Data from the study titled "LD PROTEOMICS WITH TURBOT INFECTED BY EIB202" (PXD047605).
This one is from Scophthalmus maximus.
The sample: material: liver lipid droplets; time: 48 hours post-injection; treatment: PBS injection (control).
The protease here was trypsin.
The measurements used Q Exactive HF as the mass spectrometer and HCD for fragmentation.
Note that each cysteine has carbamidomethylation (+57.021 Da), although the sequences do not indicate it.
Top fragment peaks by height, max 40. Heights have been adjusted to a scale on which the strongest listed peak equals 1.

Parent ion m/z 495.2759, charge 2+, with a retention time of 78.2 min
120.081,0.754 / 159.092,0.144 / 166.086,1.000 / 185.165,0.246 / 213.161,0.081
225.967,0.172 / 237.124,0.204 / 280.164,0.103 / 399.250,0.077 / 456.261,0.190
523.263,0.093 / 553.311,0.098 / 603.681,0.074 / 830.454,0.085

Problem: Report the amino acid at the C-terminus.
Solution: Phenylalanine, symbol F.

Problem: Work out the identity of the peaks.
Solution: 166.086 = y(1)+, 120.081 = F immonium, 185.165 = a(2)+, 237.124 = y(2)+, 456.261 = b(4)+, 159.092 = W immonium, 553.311 = b(5)+, 213.161 = b(2)+

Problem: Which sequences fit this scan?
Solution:
  VLWGPVTAF, 0.99

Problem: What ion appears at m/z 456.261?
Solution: m/z 456.261: b(4)+, the first 4 residues (VLWG), charge 1+.

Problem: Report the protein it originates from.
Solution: Flavin-containing monooxygenase (SMAX5B_017607, A0A2U9C3Z0), residues 751 to 759; number of other genes with the same peptide: 2.